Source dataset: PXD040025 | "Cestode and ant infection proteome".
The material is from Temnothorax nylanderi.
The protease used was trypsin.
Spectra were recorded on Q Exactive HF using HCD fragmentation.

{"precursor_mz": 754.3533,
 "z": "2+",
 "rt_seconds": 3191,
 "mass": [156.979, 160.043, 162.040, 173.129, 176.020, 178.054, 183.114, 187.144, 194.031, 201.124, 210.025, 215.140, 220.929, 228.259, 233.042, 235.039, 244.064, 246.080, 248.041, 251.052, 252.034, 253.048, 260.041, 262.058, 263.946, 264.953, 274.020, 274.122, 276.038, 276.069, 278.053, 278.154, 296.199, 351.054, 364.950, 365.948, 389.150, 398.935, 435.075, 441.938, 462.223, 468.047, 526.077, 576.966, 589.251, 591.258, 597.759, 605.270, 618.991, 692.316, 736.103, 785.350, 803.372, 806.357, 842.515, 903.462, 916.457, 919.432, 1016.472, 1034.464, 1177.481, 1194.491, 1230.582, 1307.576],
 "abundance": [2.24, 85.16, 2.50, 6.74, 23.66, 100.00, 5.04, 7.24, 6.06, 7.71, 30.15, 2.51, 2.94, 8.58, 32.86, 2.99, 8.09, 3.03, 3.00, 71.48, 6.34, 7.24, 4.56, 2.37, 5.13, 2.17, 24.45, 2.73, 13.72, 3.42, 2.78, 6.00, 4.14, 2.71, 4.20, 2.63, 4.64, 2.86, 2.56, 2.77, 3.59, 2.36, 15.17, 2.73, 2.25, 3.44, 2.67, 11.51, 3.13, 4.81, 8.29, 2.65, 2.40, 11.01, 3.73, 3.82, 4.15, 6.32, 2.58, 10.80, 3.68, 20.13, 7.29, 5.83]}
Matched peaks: 462.223 y4+ | 591.258 y5+ | 692.316 y6+ | 806.357 y7+ | 919.432 y8+ | 1034.464 y9+ | 1194.491 y10+ | 597.759 y10++ | 1307.576 y11+ | 201.124 b2+ | 1016.472 y9-H2O+ | 1177.481 y10-NH3+ | 183.114 b2-H2O+ | 296.199 b3-H2O+ | 173.129 a2+
Putative peptide: VTIC(+57.02)DINTEEGEK
Assignment confidence: fairly confident
Close rivals: none close
Chemical formula: C61H102N16O26S
Precursor mass error: +3.2 ppm
Matched intensity: 15%
Bond coverage: 8 of 12
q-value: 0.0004
Stretches of unproven order: V1-T2, E10-K13